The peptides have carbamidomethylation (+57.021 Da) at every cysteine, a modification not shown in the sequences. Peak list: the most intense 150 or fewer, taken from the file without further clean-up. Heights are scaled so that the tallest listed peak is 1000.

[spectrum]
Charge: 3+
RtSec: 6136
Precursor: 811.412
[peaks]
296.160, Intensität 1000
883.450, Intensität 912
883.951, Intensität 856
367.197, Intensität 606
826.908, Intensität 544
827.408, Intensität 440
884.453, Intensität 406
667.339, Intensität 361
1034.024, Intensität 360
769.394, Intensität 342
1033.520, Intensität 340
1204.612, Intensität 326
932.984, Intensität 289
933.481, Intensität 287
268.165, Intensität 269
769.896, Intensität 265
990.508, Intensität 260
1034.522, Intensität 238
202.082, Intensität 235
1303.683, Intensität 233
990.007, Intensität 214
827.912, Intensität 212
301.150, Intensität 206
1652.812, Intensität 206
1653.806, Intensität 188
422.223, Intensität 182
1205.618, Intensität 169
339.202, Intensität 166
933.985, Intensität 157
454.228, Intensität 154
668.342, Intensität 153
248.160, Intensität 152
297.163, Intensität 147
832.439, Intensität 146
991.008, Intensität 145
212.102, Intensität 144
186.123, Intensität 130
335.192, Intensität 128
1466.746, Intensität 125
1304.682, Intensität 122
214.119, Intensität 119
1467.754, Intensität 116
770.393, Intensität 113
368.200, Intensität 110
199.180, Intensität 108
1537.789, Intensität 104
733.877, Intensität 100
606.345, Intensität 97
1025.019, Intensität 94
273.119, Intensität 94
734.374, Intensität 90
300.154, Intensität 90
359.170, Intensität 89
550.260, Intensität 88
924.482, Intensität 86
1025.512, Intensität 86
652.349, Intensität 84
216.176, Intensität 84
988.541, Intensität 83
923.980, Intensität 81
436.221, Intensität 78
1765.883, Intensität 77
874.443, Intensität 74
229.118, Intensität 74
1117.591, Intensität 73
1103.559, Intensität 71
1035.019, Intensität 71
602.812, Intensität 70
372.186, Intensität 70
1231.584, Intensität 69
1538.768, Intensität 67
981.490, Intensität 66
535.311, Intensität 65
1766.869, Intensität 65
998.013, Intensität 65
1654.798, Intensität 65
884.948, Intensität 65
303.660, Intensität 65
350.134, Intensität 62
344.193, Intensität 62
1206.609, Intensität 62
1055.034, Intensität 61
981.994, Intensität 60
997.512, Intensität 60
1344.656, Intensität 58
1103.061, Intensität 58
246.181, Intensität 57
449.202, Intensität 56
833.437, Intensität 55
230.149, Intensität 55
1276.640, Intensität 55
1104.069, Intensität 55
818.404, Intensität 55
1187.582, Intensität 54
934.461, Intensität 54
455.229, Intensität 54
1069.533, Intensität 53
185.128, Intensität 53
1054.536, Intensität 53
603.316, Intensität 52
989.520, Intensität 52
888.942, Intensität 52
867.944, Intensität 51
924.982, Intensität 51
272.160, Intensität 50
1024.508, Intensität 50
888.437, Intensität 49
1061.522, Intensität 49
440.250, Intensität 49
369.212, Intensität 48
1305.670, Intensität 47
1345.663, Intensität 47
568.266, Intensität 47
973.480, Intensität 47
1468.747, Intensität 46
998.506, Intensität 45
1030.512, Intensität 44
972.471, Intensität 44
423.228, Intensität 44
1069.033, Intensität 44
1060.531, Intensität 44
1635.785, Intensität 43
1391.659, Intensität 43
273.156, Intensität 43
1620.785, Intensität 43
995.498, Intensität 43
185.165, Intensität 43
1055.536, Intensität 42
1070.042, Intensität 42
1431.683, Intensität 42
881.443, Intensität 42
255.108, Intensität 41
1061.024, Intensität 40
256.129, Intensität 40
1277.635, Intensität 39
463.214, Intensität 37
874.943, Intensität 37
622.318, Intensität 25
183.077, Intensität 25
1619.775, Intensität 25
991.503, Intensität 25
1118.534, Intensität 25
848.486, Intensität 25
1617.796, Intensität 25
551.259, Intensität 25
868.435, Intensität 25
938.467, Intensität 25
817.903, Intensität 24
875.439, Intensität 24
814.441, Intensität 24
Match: [-17.0265]-QALASNVIDAYVSERPEALSSTK
Estimated confidence: 99%
Other contenders: -
Mods: cyclisation to pyroglutamate on the N-terminus; Formula: C105H170N28O38; Calculated mass: 2431.2231 Da; Explained intensity: 85%; Cleavages seen: 19 of 22; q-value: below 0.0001; Organism: Streptococcus mutans; Order not shown by the fragments: Q1-A2, P16-E17, T22-K23
Ions assigned:
183.077 → b2
185.128 → internal AL
186.123 → internal NV-CO
202.082 → internal SN
214.119 → internal NV
229.118 → internal ID
230.149 → y2-H2O
248.160 → y2
255.108 → internal ASN-H2O
268.165 → a3
272.160 → internal LAS
273.119 → internal ASN
296.160 → b3
297.163 → b3 isotope
300.154 → internal IDA
301.150 → internal SNV
335.192 → y3
339.202 → a4
350.134 → internal DAY
367.197 → b4
368.200 → b4 isotope
372.186 → internal ASNV
422.223 → y4
423.228 → y4 isotope
436.221 → b5-H2O
449.202 → internal DAYV
454.228 → b5
455.229 → b5 isotope
463.214 → internal IDAY
535.311 → y5
550.260 → b6-H2O
551.259 → b6-H2O isotope
568.266 → b6
602.812 → y11++
603.316 → y11++ isotope
606.345 → y6
652.349 → y12++
667.339 → b7
668.342 → b7 isotope
733.877 → y13++
734.374 → y13++ isotope
769.394 → y14++
769.896 → y14++ isotope
770.393 → y14++ 2nd isotope
817.903 → y15-H2O++
826.908 → y15++
827.408 → y15++ isotope
827.912 → y15++ 2nd isotope
832.439 → y8
833.437 → y8 isotope
874.443 → y16-H2O++
874.943 → y16-H2O++ isotope
875.439 → y16-H2O++ 2nd isotope
883.450 → y16++
883.951 → y16++ isotope
884.453 → y16++ 2nd isotope
884.948 → y16++ 3rd isotope
923.980 → y17-H2O++
924.482 → y17-H2O++ isotope
924.982 → y17-H2O++ 2nd isotope
932.984 → y17++
933.481 → y17++ isotope
933.985 → y17++ 2nd isotope
981.490 → y18-NH3++
981.994 → y18-NH3++ isotope
988.541 → y9
990.007 → y18++
990.508 → y18++ isotope
991.008 → y18++ 2nd isotope
991.503 → y18++ 3rd isotope
1024.508 → y19-H2O++
1025.019 → y19-H2O++ isotope
1025.512 → y19-H2O++ 2nd isotope
1033.520 → y19++
1034.024 → y19++ isotope
1034.522 → y19++ 2nd isotope
1035.019 → y19++ 3rd isotope
1060.531 → y20-NH3++
1069.033 → y20++
1069.533 → y20++ isotope
1070.042 → y20++ 2nd isotope
1117.591 → y10
1187.582 → y11-NH3
1204.612 → y11
1205.618 → y11 isotope
1303.683 → y12
1304.682 → y12 isotope
1466.746 → y13
1467.754 → y13 isotope
1468.747 → y13 2nd isotope
1537.789 → y14
1635.785 → y15-NH3
1652.812 → y15
1653.806 → y15 isotope
1654.798 → y15 2nd isotope
1765.883 → y16

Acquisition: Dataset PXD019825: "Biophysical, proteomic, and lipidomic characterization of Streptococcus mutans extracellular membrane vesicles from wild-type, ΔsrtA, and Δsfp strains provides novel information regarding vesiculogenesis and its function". Derived from Streptococcus mutans serotype C. Sample conditions: material: cytoplasmic membrane; medium: Terleckyj defined medium; genotype: wild type. The digesting enzyme was trypsin. The peptides were measured on Q Exactive HF.